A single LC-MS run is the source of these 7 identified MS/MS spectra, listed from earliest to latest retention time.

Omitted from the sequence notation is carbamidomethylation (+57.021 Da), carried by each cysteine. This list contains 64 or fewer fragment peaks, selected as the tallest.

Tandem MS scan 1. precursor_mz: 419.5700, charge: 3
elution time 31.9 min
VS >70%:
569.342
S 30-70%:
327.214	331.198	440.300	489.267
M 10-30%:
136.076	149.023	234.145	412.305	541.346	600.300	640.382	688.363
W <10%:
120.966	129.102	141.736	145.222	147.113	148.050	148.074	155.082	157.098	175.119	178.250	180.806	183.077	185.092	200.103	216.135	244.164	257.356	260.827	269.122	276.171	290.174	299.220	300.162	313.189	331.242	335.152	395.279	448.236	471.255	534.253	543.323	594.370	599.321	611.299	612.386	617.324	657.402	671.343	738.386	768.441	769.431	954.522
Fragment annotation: 129.102 y1-H2O; 147.113 y1; 157.098 y3-H2O²⁺; 185.092 int(SP); 200.103 int(AQ); 216.135 y2-H2O; 234.145 y2; 276.171 b5-H2O²⁺; 299.220 a3; 300.162 y6-H2O²⁺; 313.189 y3-H2O; 327.214 b3; 331.198 y3; 412.305 a4; 440.300 b4; 471.255 y5-H2O; 489.267 y5; 541.346 a5; 569.342 b5; 599.321 y6-H2O; 600.300 y6-NH3; 612.386 a6; 617.324 y6; 640.382 b6; 671.343 y7-NH3; 688.363 y7; 768.441 b7
Possible peptides:
1. RVALEAQASPSK (firm, 99%)
Mods: none
Monoisotopic mass: 1255.6884 Da
Mass error: -0.2 ppm
Cleavages seen: 8 of 11
Protein match: Uncharacterized protein (C48E7.1, O02082)
Precursor neutral mass: 1255.688 Da

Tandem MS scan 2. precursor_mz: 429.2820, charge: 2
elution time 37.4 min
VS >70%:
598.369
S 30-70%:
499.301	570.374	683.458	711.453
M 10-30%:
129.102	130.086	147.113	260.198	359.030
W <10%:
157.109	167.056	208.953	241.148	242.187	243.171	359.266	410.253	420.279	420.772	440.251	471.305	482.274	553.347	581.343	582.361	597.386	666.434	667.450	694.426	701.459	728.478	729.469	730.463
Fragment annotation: 129.102 y1-H2O; 130.086 y1-NH3; 147.113 y1; 241.148 b5-H2O²⁺; 242.187 y2-H2O; 243.171 y2-NH3; 260.198 y2; 359.266 y3; 410.253 b4-H2O; 420.279 parent-H2O²⁺; 420.772 parent-NH3²⁺; 471.305 a5; 482.274 b5-NH3; 499.301 b5; 570.374 a6; 581.343 b6-NH3; 598.369 b6; 683.458 a7; 694.426 b7-NH3; 701.459 y7; 711.453 b7
Possible peptides:
1. RLASAVLK (good, 95%)
Mods: none
Monoisotopic mass: 856.5494 Da
Mass error: +0.0 ppm
Cleavages seen: 4 of 7
Protein match: Large ribosomal subunit protein eL19 (rpl-19, O02639)
Precursor neutral mass: 856.549 Da

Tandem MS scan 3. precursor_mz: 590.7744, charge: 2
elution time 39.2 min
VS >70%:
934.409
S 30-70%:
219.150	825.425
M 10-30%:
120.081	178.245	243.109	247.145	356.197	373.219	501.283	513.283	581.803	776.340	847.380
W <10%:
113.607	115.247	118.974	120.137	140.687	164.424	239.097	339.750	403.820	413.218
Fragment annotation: 120.081 imm(F); 219.150 a2; 247.145 b2; 356.197 y3-NH3; 373.219 y3; 501.283 y4; 776.340 y6; 847.380 y7; 934.409 y8
Possible peptides:
1. FVSACDQPTR (firm, 99%)
Mods: only the fixed ones
Monoisotopic mass: 1179.5343 Da
Mass error: -0.0 ppm
Cleavages seen: 5 of 9
Protein match: Exportin-4 (CELE_Y69A2AR.16, Q95XI7)
Precursor neutral mass: 1179.534 Da

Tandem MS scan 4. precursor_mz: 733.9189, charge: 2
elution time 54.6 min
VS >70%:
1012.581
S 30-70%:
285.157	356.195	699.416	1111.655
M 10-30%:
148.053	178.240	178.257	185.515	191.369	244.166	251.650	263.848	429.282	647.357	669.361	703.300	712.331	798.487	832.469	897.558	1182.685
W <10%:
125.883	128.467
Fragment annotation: 244.166 y2; 285.157 b3; 356.195 b4; 429.282 y4; 647.357 y13-NH3²⁺; 669.361 b7; 699.416 y7; 798.487 y8; 897.558 y9; 1012.581 y10; 1111.655 y11; 1182.685 y12
Possible peptides:
1. VGQAVDVVAQAGKPK (firm, 99%)
Mods: none
Monoisotopic mass: 1465.8253 Da
Mass error: -1.4 ppm
Cleavages seen: 8 of 14
Protein match: 26S proteasome non-ATPase regulatory subunit 2 (rpn-1, Q9GZH5)
Precursor neutral mass: 1465.823 Da

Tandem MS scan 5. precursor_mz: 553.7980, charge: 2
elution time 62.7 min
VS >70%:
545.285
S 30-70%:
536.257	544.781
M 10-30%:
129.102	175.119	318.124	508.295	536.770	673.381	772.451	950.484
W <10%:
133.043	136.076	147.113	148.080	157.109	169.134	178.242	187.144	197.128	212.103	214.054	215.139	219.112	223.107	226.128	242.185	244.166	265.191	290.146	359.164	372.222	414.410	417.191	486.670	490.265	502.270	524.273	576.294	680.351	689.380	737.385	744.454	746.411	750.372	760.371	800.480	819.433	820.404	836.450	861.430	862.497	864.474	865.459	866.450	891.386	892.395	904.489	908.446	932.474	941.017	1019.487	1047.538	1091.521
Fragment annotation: 133.043 imm(C(cam)); 157.109 y1-H2O; 175.119 y1; 318.124 y2-NH3; 417.191 y3-NH3; 545.285 parent-NH3²⁺; 576.294 y5; 673.381 b6; 689.380 y6; 744.454 a7; 772.451 b7; 819.433 y7-NH3; 836.450 y7; 904.489 a8; 932.474 b8; 950.484 y8
Possible peptides:
1. RNFLAAVCR (firm, 99%)
Mods: only the fixed ones
Monoisotopic mass: 1105.5815 Da
Mass error: -0.0 ppm
Cleavages seen: 7 of 8
Protein match: Troponin T (mup-2, Q27371)
Precursor neutral mass: 1105.581 Da

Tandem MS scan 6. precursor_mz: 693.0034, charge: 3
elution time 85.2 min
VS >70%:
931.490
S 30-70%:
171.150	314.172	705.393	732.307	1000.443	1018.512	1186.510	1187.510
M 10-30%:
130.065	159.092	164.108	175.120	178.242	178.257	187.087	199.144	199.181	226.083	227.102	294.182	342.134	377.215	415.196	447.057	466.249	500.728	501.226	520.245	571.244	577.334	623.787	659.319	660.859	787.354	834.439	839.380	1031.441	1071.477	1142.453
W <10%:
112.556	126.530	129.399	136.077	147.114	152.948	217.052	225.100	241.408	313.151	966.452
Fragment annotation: 159.092 imm(W); 175.120 y1; 377.215 y3; 415.196 b4; 466.249 y8²⁺; 577.334 y5; 705.393 y6; 834.439 y7; 931.490 y8
Possible peptides:
1. ATNQVGSSQWSPEQSITTR (good, 90%)
Mods: none
Monoisotopic mass: 2075.9872 Da
Mass error: +0.6 ppm
Cleavages seen: 7 of 18
Protein match: Fibronectin type-III domain-containing protein (let-805, Q9UB28)
Precursor neutral mass: 2075.988 Da
Looks chimeric with: VVDAPEDFYSSR, 2+, precursor 692.82. Ions: 199.144 b2; 314.172 b3; 659.319 y5; 1000.443 y8; 1071.477 y9; 1186.510 y10

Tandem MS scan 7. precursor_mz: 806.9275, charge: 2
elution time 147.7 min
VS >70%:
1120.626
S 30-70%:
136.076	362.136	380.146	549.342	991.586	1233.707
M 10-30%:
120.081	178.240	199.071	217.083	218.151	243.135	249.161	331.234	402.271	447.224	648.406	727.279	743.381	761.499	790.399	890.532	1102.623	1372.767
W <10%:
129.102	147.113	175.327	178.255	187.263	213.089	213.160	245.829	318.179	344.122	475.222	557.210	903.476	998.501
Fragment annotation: 120.081 imm(F); 129.102 y1-H2O; 136.076 imm(Y); 147.113 y1; 199.071 b2-H2O; 213.160 int(LV); 217.083 b2; 218.151 y2; 243.135 int(IE); 318.179 int(VFA); 331.234 y3; 362.136 b3-H2O; 380.146 b3; 402.271 y4; 475.222 b4-H2O; 549.342 y5; 648.406 y6; 761.499 y7; 890.532 y8; 991.586 y9; 1102.623 y10-H2O; 1120.626 y10; 1233.707 y11
Possible peptides:
1. ESYIETELVFALAK (firm, 99%)
Mods: none
Monoisotopic mass: 1611.8396 Da
Mass error: +0.5 ppm
Cleavages seen: 12 of 13
Protein match: Probable clathrin heavy chain 1 (chc-1, P34574)
Precursor neutral mass: 1611.840 Da

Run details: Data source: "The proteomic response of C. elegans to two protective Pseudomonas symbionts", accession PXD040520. Sampled organism(s): Caenorhabditis elegans. Experimental condition: material: whole body; genotype: wild type; treatment: Escherichia coli OP50 (control); time: 12 h post L4 (young adult); medium: peptone-free medium plates. Digestion: trypsin. MS/MS on Orbitrap Fusion Lumos, fragmentation by HCD.